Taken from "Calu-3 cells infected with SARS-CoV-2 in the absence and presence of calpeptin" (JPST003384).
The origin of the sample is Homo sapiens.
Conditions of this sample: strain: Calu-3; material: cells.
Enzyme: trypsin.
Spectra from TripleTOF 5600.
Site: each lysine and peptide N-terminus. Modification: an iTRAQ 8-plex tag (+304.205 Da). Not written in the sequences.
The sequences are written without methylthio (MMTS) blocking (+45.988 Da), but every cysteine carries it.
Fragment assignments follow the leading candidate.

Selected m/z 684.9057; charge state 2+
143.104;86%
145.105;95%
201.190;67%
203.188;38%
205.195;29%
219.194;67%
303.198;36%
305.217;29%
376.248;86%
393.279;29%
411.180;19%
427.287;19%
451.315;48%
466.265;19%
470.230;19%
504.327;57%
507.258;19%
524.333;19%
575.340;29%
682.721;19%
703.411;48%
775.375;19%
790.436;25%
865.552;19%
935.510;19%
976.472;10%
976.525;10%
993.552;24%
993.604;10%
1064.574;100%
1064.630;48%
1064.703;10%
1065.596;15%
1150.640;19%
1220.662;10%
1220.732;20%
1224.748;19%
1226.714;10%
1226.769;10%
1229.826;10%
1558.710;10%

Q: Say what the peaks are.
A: 451.315: y1 +K; 993.552: y6; 376.248: b1 +A; 575.340: b3 +QA; 703.411: b4 +Q; 790.436: b5 +S; 976.525: y6-NH3

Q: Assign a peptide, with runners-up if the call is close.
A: AQAQSQK - strong

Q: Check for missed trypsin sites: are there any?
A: None were missed.